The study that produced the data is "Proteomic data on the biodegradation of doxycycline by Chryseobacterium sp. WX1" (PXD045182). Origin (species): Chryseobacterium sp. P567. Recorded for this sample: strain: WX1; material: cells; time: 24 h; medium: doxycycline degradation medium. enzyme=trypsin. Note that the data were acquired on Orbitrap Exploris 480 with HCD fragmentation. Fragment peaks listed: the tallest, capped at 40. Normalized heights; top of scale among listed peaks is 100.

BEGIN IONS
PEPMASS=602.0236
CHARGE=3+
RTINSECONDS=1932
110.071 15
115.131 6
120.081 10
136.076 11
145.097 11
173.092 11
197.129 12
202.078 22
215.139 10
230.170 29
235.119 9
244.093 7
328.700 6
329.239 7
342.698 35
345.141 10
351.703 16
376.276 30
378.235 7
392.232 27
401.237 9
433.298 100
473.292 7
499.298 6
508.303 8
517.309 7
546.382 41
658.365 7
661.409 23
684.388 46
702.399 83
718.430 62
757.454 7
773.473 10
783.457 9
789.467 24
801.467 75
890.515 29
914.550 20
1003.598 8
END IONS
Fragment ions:
- 145.097: int(TA-CO)
- 173.092: int(TA)
- 197.129: int(IT-H2O)
- 215.139: int(IT)
- 230.170: whole tag
- 244.093: int(AGD)
- 329.239: b1+
- 345.141: int(TAGD)
- 376.276: y1+
- 433.298: y2+
- 473.292: b3+
- 546.382: y3+
- 661.409: y4+
- 684.388: b5-H2O+
- 702.399: b5+
- 718.430: y5+
- 773.473: a6+
- 783.457: b6-H2O+
- 789.467: y6+
- 801.467: b6+
- 890.515: y7+
- 914.550: b7+
- 1003.598: y8+
Likeliest peptide: [TMT6plex]-VSGQTVITAGDLGK[TMT6plex] [99%]
Calculated monoisotopic mass: 1803.0508 Da
Bond coverage: 11 of 13
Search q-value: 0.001
Precursor neutral mass: 1803.049 Da
Order taken from the database: S2-G3, Q4-T5